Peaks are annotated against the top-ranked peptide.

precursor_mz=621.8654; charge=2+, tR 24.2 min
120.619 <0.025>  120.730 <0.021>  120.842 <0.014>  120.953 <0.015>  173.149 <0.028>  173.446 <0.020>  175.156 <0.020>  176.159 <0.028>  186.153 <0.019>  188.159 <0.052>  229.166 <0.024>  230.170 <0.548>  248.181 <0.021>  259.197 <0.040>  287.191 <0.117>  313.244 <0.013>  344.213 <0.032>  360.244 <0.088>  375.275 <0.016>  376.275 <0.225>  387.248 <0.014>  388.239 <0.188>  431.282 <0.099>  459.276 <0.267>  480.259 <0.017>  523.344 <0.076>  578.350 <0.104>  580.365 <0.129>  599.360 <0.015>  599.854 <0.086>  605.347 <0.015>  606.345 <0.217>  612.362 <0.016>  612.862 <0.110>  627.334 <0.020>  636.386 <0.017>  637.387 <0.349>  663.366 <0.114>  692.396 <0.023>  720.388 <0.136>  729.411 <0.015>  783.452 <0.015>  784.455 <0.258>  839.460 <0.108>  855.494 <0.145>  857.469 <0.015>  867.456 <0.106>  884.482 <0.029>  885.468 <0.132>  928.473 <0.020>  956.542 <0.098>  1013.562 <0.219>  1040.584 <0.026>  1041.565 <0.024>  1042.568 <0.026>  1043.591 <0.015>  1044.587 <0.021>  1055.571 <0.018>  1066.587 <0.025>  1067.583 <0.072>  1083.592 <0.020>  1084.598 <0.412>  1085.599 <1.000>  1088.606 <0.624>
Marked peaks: whole tag 230.170, a1 259.197, b1 287.191, a2 360.244, y1 376.275, b2 388.239, a3 431.282, b3 459.276, y2 523.344, a4 578.350, y3 580.365, b4 606.345, p-18(2+) 612.862, y4 637.387, b5 663.366, a6 692.396, b6 720.388, y5 784.455, a7 839.460, y6 855.494, b7 867.456, y7 956.542
First choice: [TMT6plex]-GTAFGGFK[TMT6plex] [99%]
PTMs: a TMT 6/10/11-plex tag on the N-terminus and a TMT 6/10/11-plex tag on K8
Intensity explained: 52%
Cleavages seen: 7 of 7
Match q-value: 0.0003
Neutral mass: 1241.716 Da

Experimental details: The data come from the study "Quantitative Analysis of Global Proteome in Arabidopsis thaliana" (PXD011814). Origin (species): Arabidopsis thaliana. Recorded for this sample: material: seedling. The protease used was trypsin. The instrument in this experiment was Q Exactive; ions were fragmented by HCD.